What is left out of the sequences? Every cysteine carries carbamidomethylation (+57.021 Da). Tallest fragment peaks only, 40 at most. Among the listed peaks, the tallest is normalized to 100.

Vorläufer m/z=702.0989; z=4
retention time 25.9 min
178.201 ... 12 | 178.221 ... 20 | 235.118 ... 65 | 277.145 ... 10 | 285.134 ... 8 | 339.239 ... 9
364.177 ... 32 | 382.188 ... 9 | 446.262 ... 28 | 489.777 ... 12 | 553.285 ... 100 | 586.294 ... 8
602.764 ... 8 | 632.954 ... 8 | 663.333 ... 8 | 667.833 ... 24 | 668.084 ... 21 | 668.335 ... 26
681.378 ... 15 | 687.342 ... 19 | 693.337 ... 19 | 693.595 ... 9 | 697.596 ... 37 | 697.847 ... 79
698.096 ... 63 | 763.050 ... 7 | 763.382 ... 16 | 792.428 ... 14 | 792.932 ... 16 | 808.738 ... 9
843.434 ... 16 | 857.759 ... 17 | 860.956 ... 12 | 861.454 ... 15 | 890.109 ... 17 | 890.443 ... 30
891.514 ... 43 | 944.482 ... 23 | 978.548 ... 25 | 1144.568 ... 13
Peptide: HPFHWGGHEHSSTTTKSPLKPHGSR
Reliability: highly likely
Not ruled out: nothing close
Mods: none
Molecular formula: C124H181N41O35
Cleavages seen: 10 of 24
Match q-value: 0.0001
Measured neutral mass: 2804.366 Da
Order not shown by the fragments: W5-E9, S11-K16, P18-L19, P21-R25
Fragment ions: 553.285 = y5, 277.145 = y5 2+, 681.378 = y6, 891.514 = y8, 446.262 = y8 2+, 978.548 = y9, 489.777 = y9 2+, 792.428 = y15 2+, 860.956 = y16 2+, 763.050 = y21 3+, 808.738 = y22 3+, 857.759 = y23 3+, 890.109 = y24 3+, 667.833 = y24 4+, 235.118 = b2, 382.188 = b3, 364.177 = b3-H2O, 602.764 = b10-H2O 2+, 697.596 = parent-H2O 4+, 697.847 = parent-NH3 4+, 285.134 = int(FH), 339.239 = int(PLK), 668.084 = y24 4+ iso1, 668.335 = y24 4+ iso2, 698.096 = parent-NH3 4+ iso1, 763.382 = y21 3+ iso1, 792.932 = y15 2+ iso1, 861.454 = y16 2+ iso1, 890.443 = y24 3+ iso1

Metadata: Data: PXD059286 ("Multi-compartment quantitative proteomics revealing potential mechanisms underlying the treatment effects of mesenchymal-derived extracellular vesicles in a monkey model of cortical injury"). Species: Macaca mulatta. Sample conditions: material: depleted plasma; health: cortical injury of primary motor cortex; time: 14 days after injury (before second infusion). The proteins underwent trypsin digestion. Note that the data were acquired on Orbitrap Fusion Lumos with HCD fragmentation.